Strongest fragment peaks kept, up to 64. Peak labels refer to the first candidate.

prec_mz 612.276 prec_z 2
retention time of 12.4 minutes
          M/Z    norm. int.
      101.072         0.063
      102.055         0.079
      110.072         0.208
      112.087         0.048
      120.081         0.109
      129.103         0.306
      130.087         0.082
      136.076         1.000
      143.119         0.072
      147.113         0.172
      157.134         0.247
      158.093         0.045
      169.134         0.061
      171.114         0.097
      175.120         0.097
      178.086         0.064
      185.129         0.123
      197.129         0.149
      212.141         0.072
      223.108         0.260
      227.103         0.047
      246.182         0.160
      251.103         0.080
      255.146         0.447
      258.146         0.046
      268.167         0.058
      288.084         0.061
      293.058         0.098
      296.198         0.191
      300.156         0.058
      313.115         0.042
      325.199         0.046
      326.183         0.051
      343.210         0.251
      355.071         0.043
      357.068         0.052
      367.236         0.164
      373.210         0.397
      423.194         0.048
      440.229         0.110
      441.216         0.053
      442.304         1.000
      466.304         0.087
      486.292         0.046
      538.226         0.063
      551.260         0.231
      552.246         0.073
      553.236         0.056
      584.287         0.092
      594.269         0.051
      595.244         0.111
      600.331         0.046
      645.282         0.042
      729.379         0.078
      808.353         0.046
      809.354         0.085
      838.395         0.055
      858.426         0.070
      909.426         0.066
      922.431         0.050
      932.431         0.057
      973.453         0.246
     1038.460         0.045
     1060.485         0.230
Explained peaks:
- y1 +K, 147.113
- y3 +PE, 373.210
- y4 +L, 486.292
- y5 +N, 600.331
- y6 +E, 729.379
- y7 +E, 858.426
- y8 +D, 973.453
- y9 +S, 1060.485
- b2 +YS, 251.103
- y1-H2O, 129.103
- y1-NH3, 130.087
- y2-H2O, 258.146
- a2, 223.108
- immonium E, 102.055
- immonium Y, 136.076
ID: YSDEENLPEK
Certainty: 0.99
Alternatives: n/a
Modifications: none | Calculated mass: 1222.5354 Da | Bonds covered: 8 of 9 | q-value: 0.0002 | Neutral mass: 1222.537 Da

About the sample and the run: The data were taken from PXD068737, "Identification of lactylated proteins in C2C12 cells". The sample comes from Mus musculus. Conditions of this sample: strain: C2C12; material: cells; treatment: lactate; dose: 50 mM; extract: anti-lactyl-lysine immunoprecipitation. The peptides result from digestion with trypsin. Tandem mass spectra were obtained on Orbitrap Exploris 480 by means of HCD fragmentation.